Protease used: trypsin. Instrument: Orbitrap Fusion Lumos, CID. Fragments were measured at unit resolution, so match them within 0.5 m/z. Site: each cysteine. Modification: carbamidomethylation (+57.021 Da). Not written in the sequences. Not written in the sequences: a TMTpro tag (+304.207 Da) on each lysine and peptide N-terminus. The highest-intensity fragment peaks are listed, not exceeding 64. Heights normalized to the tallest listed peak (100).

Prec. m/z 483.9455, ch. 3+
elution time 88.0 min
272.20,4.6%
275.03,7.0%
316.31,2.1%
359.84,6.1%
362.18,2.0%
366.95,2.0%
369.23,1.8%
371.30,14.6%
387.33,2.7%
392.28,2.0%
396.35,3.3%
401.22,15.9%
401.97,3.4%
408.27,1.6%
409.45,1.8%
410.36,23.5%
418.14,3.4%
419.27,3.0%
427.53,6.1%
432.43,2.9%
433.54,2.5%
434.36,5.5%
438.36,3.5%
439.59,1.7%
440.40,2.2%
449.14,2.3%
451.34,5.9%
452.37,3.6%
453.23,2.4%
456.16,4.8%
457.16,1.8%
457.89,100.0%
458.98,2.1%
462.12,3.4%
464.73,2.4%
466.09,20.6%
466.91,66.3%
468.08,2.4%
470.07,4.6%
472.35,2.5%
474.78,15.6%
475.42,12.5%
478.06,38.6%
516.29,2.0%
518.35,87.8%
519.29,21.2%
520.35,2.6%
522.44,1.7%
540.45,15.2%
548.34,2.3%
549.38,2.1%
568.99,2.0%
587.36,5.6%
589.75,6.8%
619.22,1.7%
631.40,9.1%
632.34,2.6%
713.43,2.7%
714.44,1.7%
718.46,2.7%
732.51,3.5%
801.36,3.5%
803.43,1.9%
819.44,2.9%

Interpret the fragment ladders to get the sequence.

The neutral mass is 1448.815 Da for the 3+ precursor at m/z 483.9455.

y ladder, starting at 19.018 for water plus a proton, read from the C-terminus:
y2 272.20: +253.18 = a gap that fits P + R (order open)
y3 371.30: +99.10 = V
y4 518.35: +147.05 = F
y5 631.40: +113.05 = L/I
y6 732.51: +101.11 = T
Last y ion to whole peptide (MH+): 717.31 = an unresolved gap

b series (read from the N-terminus; start 1.007, a proton):
b1 362.18: +361.17 = G with the terminal +304.21
b3 587.36: +225.18 = a gap that fits P + Q (order open)
b4 718.46: +131.10 = M
b5 819.44: +100.98 = T

What the steps support is G[gap 225.18]MTLFV[gap 253.18]; they leave the rest open. I and L are not distinguished.

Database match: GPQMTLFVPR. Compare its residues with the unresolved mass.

225.18: PQ, 225.111 by calculation
253.18: PR, 253.154 by calculation
Calculated mass 1448.813 Da; observed 1448.815 Da.

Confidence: 99%
Fragment assignments: y2 = 272.20 | y3 = 371.30 | y4 = 518.35 | y5 = 631.40 | y5 2+ = 316.31 | y6 = 732.51 | b1 = 362.18 | b3 = 587.36 | b4 = 718.46 | b5 = 819.44 | b5 2+ = 410.36 | b6 2+ = 466.91 | b7 2+ = 540.45 | b5-H2O 2+ = 401.22 | b6-H2O 2+ = 457.89 | precursor-H2O 3+ = 478.06 | y4 isotope = 519.29 | y5 isotope = 632.34